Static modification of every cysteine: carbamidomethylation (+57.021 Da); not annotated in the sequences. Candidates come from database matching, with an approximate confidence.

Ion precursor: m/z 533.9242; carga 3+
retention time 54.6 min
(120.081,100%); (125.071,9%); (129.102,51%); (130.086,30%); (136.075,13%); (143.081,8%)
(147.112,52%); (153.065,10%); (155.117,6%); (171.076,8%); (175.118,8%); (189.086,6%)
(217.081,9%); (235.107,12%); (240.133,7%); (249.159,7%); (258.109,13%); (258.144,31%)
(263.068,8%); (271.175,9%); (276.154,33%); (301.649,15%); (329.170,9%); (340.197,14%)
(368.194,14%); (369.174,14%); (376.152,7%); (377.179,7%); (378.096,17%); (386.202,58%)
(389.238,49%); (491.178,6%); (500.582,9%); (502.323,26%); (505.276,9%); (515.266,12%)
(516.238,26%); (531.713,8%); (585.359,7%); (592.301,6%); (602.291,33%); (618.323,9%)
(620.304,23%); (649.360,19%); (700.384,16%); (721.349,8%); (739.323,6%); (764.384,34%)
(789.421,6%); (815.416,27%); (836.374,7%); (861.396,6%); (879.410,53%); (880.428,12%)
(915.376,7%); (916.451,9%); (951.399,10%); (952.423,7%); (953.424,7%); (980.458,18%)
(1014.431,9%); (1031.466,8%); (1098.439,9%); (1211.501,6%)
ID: KAADFSTDDM(+15.99)ILEK
Probability correct: 99%
Molecular formula: C68H110N16O26S | Theoretical neutral mass: 1598.7498 Da | Error: +0.6 ppm | Explained intensity: 78% | Bonds covered: 10 of 13 | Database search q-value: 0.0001 | From protein: NAD-dependent epimerase/dehydratase domain-containing protein (AXG93_3822s1230, A0A176WJZ0) | Location: 398-411 | Measured neutral mass: 1598.751 Da | Residues the ladder does not order: K1-A3, F5-S6
Fragment matches:
mz,ion
120.081,imm(F)
129.102,y1-H2O
130.086,y1-NH3
143.081,AA internal
147.112,y1
171.076,ST-H2O internal
189.086,ST internal
217.081,TD internal
235.107,FS internal
258.109,AAD internal
258.144,y2-H2O
263.068,DM(+15.99) internal
271.175,b3
276.154,y2
301.649,b6-H2O++
368.194,b4-H2O
369.174,b4-NH3
376.152,DM(+15.99)I internal
378.096,DDM(+15.99) internal
386.202,b4
389.238,y3
491.178,DDM(+15.99)I internal
502.323,y4
585.359,y5-CH4SO
602.291,b6-H2O
620.304,b6
649.360,y5
700.384,y6-CH4SO
721.349,b7
764.384,y6
815.416,y7-CH4SO
836.374,b8
861.396,y7-H2O
879.410,y7
951.399,b9
980.458,y8
1098.439,b10

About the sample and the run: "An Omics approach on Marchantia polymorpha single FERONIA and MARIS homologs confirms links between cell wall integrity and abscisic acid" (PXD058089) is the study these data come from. Sample source (organism): Marchantia polymorpha. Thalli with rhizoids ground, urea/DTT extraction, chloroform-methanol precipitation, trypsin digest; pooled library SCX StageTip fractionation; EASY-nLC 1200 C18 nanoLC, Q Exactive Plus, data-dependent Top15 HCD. Experimental condition: run type: fraction series; material: thallus with rhizoids; pooled conditions: Tak-1, Tak-2, Mpfer-1, Mpmri-1; extract: strong cation exchange fractionation; fraction: SCX fraction 6. Digestion of the proteins employed trypsin. MS/MS on Q Exactive Plus, fragmentation by HCD.